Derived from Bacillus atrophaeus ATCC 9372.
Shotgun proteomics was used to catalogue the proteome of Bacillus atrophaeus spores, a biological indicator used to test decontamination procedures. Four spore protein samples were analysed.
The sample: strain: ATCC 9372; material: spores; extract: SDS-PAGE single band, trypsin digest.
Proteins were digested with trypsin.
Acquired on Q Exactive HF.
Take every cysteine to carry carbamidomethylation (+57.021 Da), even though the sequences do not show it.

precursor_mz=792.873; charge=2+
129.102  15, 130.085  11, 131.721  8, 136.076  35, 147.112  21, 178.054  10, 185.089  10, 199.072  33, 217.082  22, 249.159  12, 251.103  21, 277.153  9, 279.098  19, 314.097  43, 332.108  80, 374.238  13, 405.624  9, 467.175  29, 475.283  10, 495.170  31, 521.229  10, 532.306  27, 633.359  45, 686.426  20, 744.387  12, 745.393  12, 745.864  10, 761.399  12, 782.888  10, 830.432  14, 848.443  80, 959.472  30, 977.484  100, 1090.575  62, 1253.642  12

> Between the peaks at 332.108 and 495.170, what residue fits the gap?
That is a gap of 163.062, so it matches tyrosine (Y) (residue mass 163.063).

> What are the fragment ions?
147.112 (y1); 374.238 (y3); 475.283 (y4); 532.306 (y5); 633.359 (y6); 848.443 (y8); 977.484 (y9); 1090.575 (y10); 1253.642 (y11); 217.082 (b2); 332.108 (b3); 495.170 (b4); 129.102 (y1-H2O); 130.085 (y1-NH3); 744.387 (y7-NH3); 830.432 (y8-H2O); 959.472 (y9-H2O); 199.072 (b2-H2O); 314.097 (b3-H2O); 467.175 (a4); 249.159 (int. YL-CO); 251.103 (int. DY-CO); 277.153 (int. YL); 279.098 (int. DY); 136.076 (imm(Y))

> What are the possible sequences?
DTDYLESQTGTQVK
ID confidence: 99%
Not ruled out: n/a

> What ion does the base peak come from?
At m/z 977.484: y9, corresponding to the last 9 residues (ESQTGTQVK), charge 1+.

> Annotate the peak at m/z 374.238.
The peak at m/z 374.238 is y3: the last 3 residues (QVK), charge 1+.